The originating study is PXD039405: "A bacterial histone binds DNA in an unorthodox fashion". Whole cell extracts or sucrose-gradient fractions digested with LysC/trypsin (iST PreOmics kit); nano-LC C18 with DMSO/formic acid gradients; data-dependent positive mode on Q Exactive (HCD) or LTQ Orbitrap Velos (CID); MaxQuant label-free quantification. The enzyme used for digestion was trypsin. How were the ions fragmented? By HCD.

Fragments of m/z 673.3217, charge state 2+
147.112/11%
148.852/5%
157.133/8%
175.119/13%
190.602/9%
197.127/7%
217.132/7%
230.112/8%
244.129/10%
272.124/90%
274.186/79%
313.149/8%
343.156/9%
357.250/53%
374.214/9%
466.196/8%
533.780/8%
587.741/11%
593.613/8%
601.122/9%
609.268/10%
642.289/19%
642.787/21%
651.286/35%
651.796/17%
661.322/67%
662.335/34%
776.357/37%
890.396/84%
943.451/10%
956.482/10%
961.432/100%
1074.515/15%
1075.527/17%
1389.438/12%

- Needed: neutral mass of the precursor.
  That works out to 1344.629 Da: (m/z − 1.00728) × 2.

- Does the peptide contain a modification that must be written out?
  No modification to report.

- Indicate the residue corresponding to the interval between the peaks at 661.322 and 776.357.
  The gap is 115.035, which matches aspartate (D), residue mass 115.027.

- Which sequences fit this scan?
  GDVLANDGTNDVR
Confidence: confident, 99%

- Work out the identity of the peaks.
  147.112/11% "?"
148.852/5% "?"
157.133/8% "?"
175.119/13% "y1"
190.602/9% "?"
197.127/7% "?"
217.132/7% "?"
230.112/8% "?"
244.129/10% "a3"
272.124/90% "b3"
274.186/79% "y2"
313.149/8% "?"
343.156/9% "?"
357.250/53% "?"
374.214/9% "?"
466.196/8% "?"
533.780/8% "?"
587.741/11% "?"
593.613/8% "?"
601.122/9% "?"
609.268/10% "?"
642.289/19% "?"
642.787/21% "?"
651.286/35% "?"
651.796/17% "?"
661.322/67% "y6"
662.335/34% "?"
776.357/37% "y7"
890.396/84% "y8"
943.451/10% "?"
956.482/10% "?"
961.432/100% "y9"
1074.515/15% "y10"
1075.527/17% "y10 isotope"
1389.438/12% "?"

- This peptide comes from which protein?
  Putative YapH protein (yapH, Q6MNV0, Bdellovibrio bacteriovorus), residues 742 to 754.

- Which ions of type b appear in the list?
  b3.